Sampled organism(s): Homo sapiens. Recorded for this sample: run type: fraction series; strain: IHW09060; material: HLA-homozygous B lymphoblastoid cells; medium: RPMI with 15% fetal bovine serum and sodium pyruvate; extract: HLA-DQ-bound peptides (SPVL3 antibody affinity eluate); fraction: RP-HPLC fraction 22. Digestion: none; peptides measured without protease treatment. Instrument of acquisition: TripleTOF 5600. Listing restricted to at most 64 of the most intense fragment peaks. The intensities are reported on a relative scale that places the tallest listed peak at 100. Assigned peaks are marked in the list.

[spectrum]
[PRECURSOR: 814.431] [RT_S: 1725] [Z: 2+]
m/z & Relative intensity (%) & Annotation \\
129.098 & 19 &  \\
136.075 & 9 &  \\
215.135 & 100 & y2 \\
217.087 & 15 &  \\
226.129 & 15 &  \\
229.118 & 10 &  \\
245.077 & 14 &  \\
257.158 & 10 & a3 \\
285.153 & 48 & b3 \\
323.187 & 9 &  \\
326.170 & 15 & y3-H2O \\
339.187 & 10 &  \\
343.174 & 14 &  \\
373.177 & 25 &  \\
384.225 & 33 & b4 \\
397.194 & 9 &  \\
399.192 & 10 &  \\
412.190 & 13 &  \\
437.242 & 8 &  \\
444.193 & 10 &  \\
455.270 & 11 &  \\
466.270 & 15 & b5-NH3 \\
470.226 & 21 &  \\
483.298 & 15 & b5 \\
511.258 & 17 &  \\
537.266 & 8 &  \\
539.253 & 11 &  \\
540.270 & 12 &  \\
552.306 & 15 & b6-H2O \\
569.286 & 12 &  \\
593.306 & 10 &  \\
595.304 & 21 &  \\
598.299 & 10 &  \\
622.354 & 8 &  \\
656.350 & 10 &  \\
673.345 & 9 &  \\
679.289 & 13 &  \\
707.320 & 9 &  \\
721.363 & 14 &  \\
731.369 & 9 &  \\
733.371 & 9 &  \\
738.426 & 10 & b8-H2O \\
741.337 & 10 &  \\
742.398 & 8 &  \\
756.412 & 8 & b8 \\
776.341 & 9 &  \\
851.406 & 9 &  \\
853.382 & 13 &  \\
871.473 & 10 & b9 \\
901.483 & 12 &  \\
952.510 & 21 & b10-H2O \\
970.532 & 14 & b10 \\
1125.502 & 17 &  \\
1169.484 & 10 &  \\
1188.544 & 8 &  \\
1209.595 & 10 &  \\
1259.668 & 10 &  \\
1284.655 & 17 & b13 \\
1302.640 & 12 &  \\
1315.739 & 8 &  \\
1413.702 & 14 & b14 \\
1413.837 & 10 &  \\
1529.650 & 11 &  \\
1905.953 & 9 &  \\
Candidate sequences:
1) NGLVVSSVDVQSVEPV	0.99
Calculated monoisotopic mass: 1626.8465 Da
Share of listed intensity explained: 38%
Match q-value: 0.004
Observed mass: 1626.847 Da
Residues whose order the peaks leave open: N1-L3, S6-V8, Q11-V13, P15-V16